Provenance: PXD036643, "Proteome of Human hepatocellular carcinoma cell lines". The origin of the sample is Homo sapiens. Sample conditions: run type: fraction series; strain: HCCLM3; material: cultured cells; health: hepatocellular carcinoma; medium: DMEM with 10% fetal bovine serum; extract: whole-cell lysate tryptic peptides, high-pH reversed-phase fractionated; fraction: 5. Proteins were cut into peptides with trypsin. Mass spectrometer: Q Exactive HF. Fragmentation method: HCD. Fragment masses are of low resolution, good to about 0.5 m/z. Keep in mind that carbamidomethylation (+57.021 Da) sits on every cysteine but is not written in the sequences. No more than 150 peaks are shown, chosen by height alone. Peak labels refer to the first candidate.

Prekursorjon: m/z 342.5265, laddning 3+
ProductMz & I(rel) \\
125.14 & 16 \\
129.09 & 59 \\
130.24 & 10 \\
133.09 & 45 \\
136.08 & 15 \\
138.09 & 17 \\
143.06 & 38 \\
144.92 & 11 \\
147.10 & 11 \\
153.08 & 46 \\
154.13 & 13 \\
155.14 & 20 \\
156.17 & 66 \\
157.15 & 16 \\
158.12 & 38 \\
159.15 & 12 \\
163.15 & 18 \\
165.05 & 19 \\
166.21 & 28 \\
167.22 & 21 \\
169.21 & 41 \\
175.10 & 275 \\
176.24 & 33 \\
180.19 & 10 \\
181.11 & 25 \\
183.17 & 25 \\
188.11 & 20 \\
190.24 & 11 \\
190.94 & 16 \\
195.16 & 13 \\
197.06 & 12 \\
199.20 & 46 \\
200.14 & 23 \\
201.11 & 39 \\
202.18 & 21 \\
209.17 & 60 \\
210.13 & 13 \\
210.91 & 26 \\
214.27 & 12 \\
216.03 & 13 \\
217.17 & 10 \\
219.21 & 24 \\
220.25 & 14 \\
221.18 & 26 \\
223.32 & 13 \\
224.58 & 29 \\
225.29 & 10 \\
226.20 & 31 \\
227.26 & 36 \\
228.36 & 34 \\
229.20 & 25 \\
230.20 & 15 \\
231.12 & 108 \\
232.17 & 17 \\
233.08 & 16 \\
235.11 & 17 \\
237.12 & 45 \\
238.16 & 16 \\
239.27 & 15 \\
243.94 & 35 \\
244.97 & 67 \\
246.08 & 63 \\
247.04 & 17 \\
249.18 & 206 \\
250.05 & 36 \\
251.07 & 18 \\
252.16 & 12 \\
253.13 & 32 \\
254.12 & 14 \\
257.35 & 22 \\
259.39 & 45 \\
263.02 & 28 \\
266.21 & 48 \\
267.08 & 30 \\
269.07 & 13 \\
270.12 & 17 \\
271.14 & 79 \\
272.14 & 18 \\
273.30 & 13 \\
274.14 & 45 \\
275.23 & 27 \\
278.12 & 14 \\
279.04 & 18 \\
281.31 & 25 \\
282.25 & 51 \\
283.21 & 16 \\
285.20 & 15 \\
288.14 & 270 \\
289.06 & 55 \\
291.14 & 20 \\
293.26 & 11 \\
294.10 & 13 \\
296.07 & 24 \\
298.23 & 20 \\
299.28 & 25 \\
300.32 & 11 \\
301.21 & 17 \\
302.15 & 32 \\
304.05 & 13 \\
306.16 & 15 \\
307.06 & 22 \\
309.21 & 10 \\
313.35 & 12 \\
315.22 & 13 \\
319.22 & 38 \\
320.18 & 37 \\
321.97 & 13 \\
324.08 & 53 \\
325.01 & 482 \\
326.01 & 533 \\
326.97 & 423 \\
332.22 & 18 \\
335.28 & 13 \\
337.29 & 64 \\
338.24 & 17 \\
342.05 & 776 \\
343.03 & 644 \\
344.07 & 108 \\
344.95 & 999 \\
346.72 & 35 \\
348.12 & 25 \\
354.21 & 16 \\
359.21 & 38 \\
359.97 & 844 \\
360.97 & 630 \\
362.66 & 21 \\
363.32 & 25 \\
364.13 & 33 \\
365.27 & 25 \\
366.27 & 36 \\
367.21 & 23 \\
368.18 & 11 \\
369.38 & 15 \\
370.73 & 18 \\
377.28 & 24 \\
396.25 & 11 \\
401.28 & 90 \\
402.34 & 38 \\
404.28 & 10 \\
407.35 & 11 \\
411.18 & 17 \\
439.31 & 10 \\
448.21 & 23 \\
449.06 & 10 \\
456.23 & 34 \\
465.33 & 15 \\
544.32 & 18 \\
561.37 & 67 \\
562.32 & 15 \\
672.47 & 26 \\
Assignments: 175.10 is y1 +R, 288.14 is y2 +L, 401.28 is y3 +L, 561.37 is y4 +C, 344.95 is y5²⁺ +Q, 266.21 is b2 +KH, 337.29 is b3 +A, 249.18 is b2-NH3, 562.32 is y4 M+1
Sequences that fit:
- KHAQCLLR - 99%
Modified residues: only the fixed ones
Calculated monoisotopic mass: 1024.5600 Da
Precursor error: -2.3 ppm
Explained intensity: 21%
Backbone bonds with an ion: 6 of 7
Protein match: Dual E2 ubiquitin-conjugating enzyme/E3 ubiquitin-protein ligase BIRC6 (BIRC6, Q9NR09)
Neutral mass: 1024.558 Da
Order not fixed by the main ion series: K1-H2